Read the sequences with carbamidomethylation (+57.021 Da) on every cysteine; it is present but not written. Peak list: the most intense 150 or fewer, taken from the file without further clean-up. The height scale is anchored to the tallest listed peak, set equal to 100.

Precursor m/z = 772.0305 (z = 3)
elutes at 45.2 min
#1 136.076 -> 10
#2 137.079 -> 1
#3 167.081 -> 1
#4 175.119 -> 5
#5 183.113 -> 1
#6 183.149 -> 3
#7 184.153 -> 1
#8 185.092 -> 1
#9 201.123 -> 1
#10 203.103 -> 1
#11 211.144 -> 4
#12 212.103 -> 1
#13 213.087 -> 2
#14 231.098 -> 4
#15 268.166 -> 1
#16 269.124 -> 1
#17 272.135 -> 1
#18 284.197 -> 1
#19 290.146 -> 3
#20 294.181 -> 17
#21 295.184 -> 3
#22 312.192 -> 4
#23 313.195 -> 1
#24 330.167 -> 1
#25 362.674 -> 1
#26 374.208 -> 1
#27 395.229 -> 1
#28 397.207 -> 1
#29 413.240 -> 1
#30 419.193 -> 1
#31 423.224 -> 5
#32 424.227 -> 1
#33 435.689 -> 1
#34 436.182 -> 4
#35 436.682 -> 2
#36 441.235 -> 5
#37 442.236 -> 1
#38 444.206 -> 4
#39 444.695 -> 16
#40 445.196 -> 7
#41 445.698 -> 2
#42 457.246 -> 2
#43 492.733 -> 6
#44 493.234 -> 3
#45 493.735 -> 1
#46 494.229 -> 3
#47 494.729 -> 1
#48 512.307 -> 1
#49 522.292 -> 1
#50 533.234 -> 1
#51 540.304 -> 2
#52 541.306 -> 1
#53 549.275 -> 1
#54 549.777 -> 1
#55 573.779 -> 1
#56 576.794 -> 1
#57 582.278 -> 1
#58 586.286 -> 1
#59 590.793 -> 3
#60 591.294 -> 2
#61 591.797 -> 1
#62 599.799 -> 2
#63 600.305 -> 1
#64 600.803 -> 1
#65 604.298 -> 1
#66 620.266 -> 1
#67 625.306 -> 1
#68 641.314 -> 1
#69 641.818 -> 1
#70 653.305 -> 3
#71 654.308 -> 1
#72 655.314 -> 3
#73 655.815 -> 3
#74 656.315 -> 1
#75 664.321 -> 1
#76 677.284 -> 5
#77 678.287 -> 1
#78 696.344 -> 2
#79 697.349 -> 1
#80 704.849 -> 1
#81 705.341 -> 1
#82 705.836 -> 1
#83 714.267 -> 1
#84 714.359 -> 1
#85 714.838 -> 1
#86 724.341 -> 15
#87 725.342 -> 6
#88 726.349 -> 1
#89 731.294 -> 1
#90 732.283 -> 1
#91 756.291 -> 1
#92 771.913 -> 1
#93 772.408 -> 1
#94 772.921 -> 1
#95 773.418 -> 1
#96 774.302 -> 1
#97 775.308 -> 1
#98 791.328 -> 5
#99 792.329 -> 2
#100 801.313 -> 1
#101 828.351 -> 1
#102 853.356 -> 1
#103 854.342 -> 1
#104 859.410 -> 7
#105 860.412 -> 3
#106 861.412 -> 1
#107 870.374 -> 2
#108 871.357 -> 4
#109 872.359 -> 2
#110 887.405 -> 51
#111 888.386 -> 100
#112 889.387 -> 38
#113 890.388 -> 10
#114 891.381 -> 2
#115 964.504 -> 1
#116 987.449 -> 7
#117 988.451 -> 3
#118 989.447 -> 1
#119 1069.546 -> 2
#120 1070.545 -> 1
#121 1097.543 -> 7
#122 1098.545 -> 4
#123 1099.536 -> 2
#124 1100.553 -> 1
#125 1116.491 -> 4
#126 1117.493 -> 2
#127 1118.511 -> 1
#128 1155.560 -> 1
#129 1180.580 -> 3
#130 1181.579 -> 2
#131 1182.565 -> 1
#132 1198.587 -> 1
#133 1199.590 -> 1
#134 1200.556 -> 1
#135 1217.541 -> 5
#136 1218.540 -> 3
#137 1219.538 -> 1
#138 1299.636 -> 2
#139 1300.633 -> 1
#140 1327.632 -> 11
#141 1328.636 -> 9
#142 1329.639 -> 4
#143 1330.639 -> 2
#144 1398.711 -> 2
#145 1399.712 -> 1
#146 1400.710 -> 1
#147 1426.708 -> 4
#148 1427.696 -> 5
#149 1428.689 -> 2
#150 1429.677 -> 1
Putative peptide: RDFYAAYPLTEVPNGSNEDR
Assignment confidence: near certain, 99%
Elemental formula: C101H148N28O35
Error: +1.5 ppm
Observed mass: 2313.070 Da
Peak labels: 175.119 y1 +R, 290.146 y2 +D, 419.193 y3 +E, 533.234 y4 +N, 620.266 y5 +S, 677.284 y6 +G, 791.328 y7 +N, 888.386 y8 +P, 444.695 y8 2+, 987.449 y9 +V, 494.229 y9 2+, 1116.491 y10 +E, 1217.541 y11 +T, 272.135 b2 +RD, 653.305 b5 +FYA, 724.341 b6 +A, 362.674 b6 2+, 887.405 b7 +Y, 444.206 b7 2+, 492.733 b8 2+ +P, 1097.543 b9 +L, 549.275 b9 2+, 1198.587 b10 +T, 599.799 b10 2+, 1327.632 b11 +E, 664.321 b11 2+, 1426.708 b12 +V, 774.302 y7-NH3, 871.357 y8-NH3, 436.182 y8-NH3 2+, 870.374 b7-NH3, 435.689 b7-NH3 2+, 1180.580 b10-H2O, 590.793 b10-H2O 2+, 655.314 b11-H2O 2+, 704.849 b12-H2O 2+, 705.341 b12-NH3 2+, 625.306 a5, 696.344 a6, 859.410 a7, 1069.546 a9, 1299.636 a11, 1398.711 a12, 183.149 internal PL-CO, 203.103 internal TE-CO, 211.144 internal PL, 212.103 internal PN, 213.087 internal TE-H2O, 231.098 internal TE, 269.124 internal PNG, 294.181 internal PLT-H2O, 312.192 internal PLT, 330.167 internal TEV, 374.208 internal YPL, 441.235 internal PLTE, 540.304 internal PLTEV, 136.076 Imm-Y, 137.079 Imm-Y isotope, 184.153 internal PL-CO isotope, 295.184 internal PLT-H2O isotope, 313.195 internal PLT isotope, 436.682 y8-NH3 2+ isotope, 442.236 internal PLTE isotope, 445.196 y8 2+ isotope, 445.698 y8 2+ 2nd isotope, 493.234 b8 2+ isotope, 493.735 b8 2+ 2nd isotope, 494.729 y9 2+ isotope, 541.306 internal PLTEV isotope, 549.777 b9 2+ isotope, 591.294 b10-H2O 2+ isotope, 591.797 b10-H2O 2+ 2nd isotope, 600.305 b10 2+ isotope, 600.803 b10 2+ 2nd isotope, 654.308 b5 isotope, 655.815 b11-H2O 2+ isotope, 656.315 b11-H2O 2+ 2nd isotope, 678.287 y6 isotope, 697.349 a6 isotope, 705.836 b12-NH3 2+ isotope, 725.342 b6 isotope, 726.349 b6 2nd isotope, 775.308 y7-NH3 isotope, 792.329 y7 isotope, 860.412 a7 isotope, 861.412 a7 2nd isotope, 872.359 y8-NH3 isotope, 889.387 y8 isotope, 890.388 y8 2nd isotope, 988.451 y9 isotope, 989.447 y9 2nd isotope, 1070.545 a9 isotope, 1098.545 b9 isotope, 1117.493 y10 isotope, 1181.579 b10-H2O isotope, 1199.590 b10 isotope, 1218.540 y11 isotope, 1219.538 y11 2nd isotope, 1300.633 a11 isotope, 1328.636 b11 isotope, 1329.639 b11 2nd isotope, 1330.639 b11 3rd isotope, 1399.712 a12 isotope, 1400.710 a12 2nd isotope

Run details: The sample was taken from Homo sapiens. The protease used was trypsin. Fragment ions were generated by HCD.